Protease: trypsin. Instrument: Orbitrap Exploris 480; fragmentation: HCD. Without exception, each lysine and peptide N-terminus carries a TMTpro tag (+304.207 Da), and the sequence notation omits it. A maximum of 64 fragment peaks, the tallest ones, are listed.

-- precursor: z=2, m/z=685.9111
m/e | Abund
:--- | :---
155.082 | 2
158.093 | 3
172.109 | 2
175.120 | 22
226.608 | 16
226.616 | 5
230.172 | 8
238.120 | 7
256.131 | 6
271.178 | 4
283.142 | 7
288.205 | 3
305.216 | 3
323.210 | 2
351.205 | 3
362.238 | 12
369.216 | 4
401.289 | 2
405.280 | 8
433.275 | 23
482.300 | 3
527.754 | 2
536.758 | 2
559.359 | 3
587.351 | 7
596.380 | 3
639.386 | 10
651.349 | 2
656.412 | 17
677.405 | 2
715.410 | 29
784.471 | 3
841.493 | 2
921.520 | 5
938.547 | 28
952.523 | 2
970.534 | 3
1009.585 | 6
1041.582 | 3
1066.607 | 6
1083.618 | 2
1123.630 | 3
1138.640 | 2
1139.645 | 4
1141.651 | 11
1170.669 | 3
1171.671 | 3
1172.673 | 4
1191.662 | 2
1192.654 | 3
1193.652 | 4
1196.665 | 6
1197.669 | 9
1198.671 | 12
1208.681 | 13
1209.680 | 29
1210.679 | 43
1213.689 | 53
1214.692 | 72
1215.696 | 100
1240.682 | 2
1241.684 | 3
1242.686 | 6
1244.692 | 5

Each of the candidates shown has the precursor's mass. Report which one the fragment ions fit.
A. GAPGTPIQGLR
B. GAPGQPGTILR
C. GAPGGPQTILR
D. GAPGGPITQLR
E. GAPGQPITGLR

The answer is B.

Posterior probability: 0.99
Marked peaks:
715.41: b5
938.55: y9
433.28: b2
175.12: y1
656.41: y6
362.24: b1
639.39: y6-17
405.28: a2
238.12: internal PGT-18
283.14: internal PGQ
587.35: b4
1009.59: y10
256.13: internal PGT
921.52: y9-17
369.22: internal PGTI
271.18: y2-17
970.53: b8
559.36: y5
158.09: y1-17
288.21: y2
784.47: y7
305.22: whole tag
482.30: internal PGTIL
1083.62: b9
952.52: b8-18
401.29: y3
841.49: y8